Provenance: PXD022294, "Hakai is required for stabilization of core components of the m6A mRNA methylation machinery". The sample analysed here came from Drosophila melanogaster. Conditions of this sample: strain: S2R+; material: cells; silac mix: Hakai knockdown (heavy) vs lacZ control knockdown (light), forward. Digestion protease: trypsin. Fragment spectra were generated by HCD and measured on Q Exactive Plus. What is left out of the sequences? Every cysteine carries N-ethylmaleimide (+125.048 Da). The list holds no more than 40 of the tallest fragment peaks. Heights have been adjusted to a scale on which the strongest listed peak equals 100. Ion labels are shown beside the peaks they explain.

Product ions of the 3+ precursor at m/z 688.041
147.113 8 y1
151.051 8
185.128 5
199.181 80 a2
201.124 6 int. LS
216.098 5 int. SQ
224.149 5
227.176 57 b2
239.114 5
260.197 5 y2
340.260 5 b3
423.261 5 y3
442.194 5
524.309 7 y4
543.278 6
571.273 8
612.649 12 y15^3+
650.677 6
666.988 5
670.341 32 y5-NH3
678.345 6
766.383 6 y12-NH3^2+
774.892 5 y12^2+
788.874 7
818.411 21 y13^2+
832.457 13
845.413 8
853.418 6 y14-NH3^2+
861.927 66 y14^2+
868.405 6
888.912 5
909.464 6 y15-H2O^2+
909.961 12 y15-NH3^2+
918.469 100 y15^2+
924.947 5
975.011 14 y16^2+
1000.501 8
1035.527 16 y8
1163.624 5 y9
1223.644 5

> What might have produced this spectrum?
LLLSSQQEKPNHYTYLK
Reliability: 99%